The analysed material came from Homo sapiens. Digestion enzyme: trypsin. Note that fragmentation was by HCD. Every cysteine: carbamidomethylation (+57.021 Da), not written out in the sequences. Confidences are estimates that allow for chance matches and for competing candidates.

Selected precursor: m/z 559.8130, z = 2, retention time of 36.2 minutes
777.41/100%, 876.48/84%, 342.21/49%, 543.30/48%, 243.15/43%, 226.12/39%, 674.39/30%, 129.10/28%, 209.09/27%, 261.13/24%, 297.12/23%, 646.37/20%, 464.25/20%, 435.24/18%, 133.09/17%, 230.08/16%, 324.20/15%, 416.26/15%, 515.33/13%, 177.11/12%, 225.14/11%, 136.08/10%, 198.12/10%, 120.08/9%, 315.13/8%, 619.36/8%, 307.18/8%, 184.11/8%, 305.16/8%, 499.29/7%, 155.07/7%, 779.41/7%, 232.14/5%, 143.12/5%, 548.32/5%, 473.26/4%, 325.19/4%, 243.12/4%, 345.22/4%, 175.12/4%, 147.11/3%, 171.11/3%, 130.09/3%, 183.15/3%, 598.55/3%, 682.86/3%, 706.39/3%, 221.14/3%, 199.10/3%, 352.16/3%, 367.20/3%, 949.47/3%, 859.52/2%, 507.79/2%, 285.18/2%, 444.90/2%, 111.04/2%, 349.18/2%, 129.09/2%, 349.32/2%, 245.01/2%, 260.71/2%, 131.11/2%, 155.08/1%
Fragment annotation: y1 = 175.12, y2 = 232.14, y3 = 345.22, y4 = 416.26, y5 = 515.33, y6 = 646.37, y7 = 777.41, y8 = 876.48, b2 = 243.15, b3 = 342.21, b4 = 473.26, b2-H2O = 225.14, b2-NH3 = 226.12, b3-H2O = 324.20, b3-NH3 = 325.19, b8-H2O^2 = 435.24, internal-VA-CO = 143.12, internal-VA = 171.11
Top candidate: NKVMMVALGR
ID confidence: near certain, 99%
Other candidates: none close
Chemical formula: C47H87N15O12S2; Precursor error: +1.3 ppm; Intensity explained: 52%; Precursor neutral mass: 1117.611 Da; Order not fixed by the main ion series: N1-K2